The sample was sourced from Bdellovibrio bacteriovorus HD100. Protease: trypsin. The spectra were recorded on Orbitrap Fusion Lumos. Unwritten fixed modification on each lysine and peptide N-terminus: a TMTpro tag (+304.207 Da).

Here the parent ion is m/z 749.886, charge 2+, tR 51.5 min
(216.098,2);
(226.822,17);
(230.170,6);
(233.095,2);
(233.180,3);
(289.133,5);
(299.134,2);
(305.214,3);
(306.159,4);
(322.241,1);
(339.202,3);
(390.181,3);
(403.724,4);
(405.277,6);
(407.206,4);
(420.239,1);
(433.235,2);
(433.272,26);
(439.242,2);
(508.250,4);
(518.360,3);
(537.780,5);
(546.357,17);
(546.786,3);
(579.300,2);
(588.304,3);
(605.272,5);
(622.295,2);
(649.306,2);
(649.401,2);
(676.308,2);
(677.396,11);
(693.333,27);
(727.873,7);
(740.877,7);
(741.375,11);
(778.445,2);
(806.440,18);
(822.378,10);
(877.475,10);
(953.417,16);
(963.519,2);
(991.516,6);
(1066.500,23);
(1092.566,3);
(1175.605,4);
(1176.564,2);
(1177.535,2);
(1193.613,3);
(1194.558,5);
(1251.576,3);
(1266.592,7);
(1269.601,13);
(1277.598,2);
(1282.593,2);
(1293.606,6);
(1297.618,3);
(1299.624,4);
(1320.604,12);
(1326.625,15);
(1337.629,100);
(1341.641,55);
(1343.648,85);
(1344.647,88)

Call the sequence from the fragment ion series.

The precursor is at m/z 749.886, its charge is 2+, and its neutral mass is 1497.757 Da.

We read the y series from the C-terminus, starting from water plus a proton (19.018):
y2 306.159: +287.141 = a gap consistent with M + R, or T + W
y3 407.206: +101.047 = T
y4 508.250: +101.044 = T
y5 622.295: +114.045 = N
y6 693.333: +71.038 = A
y7 822.378: +129.045 = E
y8 953.417: +131.039 = M
y9 1066.500: +113.083 = L/I
MH+ minus the last y ion: 432.26 = Q with the terminal +304.21

From the N-terminus, the b series, with one proton (1.007) as its origin:
b1 433.272: +432.265 = Q with the terminal +304.21
b2 546.357: +113.085 = L/I
b3 677.396: +131.039 = M
b4 806.440: +129.044 = E
b5 877.475: +71.035 = A
b6 991.516: +114.041 = N
b7 1092.566: +101.050 = T
b8 1193.613: +101.047 = T
Remainder from the last b ion to MH+ minus water: 287.14 = a gap consistent with M + R, or T + W

Sequence with mass gaps: QLMEANTT{287.141}. Each L may be isoleucine.

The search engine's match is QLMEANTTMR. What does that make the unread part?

Gap 287.141 -> MR (287.142)
Its calculated mass is 1497.760 Da, and the precursor gives 1497.757.

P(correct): 0.99
Annotation: 289.133 y(2)-NH3+, 305.214 whole tag, 306.159 y(2)+, 390.181 y(3)-NH3+, 405.277 a(1)+, 407.206 y(3)+, 433.272 b(1)+, 508.250 y(4)+, 518.360 a(2)+, 546.357 b(2)+, 605.272 y(5)-NH3+, 622.295 y(5)+, 649.401 a(3)+, 676.308 y(6)-NH3+, 677.396 b(3)+, 693.333 y(6)+, 740.877 p-H2O++, 741.375 p-NH3++, 778.445 a(4)+, 806.440 b(4)+, 822.378 y(7)+, 877.475 b(5)+, 953.417 y(8)+, 963.519 a(6)+, 991.516 b(6)+, 1066.500 y(9)+, 1092.566 b(7)+, 1175.605 b(8)-H2O+, 1193.613 b(8)+